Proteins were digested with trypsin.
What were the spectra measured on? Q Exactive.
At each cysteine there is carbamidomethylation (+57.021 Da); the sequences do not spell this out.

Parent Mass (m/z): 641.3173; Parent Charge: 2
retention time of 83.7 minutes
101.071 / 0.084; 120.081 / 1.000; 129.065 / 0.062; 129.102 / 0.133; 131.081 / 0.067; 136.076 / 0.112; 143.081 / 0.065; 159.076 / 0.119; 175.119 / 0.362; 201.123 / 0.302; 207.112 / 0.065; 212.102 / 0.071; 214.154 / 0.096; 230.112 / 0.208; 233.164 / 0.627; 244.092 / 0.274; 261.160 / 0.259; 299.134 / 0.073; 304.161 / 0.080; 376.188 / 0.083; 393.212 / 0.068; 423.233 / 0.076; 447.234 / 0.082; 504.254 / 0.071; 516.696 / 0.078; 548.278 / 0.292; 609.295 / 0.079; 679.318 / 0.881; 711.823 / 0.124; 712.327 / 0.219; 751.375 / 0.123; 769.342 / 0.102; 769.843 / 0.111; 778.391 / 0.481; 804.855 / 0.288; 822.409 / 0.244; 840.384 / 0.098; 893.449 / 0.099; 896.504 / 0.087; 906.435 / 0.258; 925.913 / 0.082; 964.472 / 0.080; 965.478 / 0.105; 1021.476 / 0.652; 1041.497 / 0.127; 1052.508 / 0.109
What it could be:
- FLDQVMTSGQR, 0.99
Modifications: none; Error: +1.3 ppm; Intensity explained: 59%; Bonds covered: 7 of 10
What each peak is: 101.071 (Imm-Q) | 120.081 (Imm-F) | 175.119 (y1) | 233.164 (a2) | 244.092 (internal DQ) | 261.160 (b2) | 376.188 (b3) | 447.234 (y4) | 504.254 (b4) | 548.278 (y5) | 679.318 (y6) | 778.391 (y7) | 906.435 (y8) | 1021.476 (y9)